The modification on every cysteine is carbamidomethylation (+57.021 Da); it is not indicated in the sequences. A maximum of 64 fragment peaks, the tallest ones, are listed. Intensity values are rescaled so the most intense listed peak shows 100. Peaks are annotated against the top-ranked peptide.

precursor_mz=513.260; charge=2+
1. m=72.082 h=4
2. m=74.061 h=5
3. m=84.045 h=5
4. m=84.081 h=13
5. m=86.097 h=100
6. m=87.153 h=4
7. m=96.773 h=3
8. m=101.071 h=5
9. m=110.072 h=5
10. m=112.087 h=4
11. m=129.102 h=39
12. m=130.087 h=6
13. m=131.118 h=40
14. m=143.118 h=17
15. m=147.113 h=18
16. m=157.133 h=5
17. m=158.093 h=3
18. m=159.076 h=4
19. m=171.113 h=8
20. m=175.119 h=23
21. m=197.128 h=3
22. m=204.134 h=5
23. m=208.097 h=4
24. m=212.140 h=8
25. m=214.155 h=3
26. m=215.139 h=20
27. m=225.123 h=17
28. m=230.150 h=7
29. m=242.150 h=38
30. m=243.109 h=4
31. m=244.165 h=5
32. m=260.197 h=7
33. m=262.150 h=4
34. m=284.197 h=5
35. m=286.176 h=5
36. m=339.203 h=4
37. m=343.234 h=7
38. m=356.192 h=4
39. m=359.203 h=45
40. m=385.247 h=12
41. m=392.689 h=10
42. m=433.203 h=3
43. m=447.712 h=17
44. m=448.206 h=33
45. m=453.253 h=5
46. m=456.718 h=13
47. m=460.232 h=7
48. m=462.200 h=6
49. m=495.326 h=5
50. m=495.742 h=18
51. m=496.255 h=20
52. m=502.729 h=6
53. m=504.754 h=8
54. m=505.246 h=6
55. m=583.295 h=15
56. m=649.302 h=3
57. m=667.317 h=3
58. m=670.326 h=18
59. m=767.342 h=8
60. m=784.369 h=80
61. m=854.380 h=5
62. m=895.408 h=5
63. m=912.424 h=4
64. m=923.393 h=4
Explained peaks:
- y1, 175.119
- y2, 262.150
- y3, 359.203
- y5, 583.295
- y6, 670.326
- y7, 784.369
- y7²⁺, 392.689
- y8, 912.424
- y8²⁺, 456.718
- b2, 242.150
- b3, 356.192
- b6, 667.317
- y1-NH3, 158.093
- y7-NH3, 767.342
- y8-NH3, 895.408
- y8-H2O²⁺, 447.712
- y8-NH3²⁺, 448.206
- b2-NH3, 225.123
- b6-H2O, 649.302
- a2, 214.155
- int QN, 243.109
- imm(Q-NH3), 84.045
- imm(L/I), 86.097
- imm(Q), 101.071
- imm(H), 110.072
- imm(R-NH3), 112.087
Matches:
1. LQNSSHPSR (prob. 0.99)
Chemical formula: C41H68N16O15 | Backbone bonds with an ion: 7 of 8

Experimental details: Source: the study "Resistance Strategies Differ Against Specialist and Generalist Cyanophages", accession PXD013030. Conditions of this sample: organism: Synechococcus; treatment: cyanophage infection. The digesting enzyme was trypsin. Instrument: Q Exactive; fragmentation: HCD.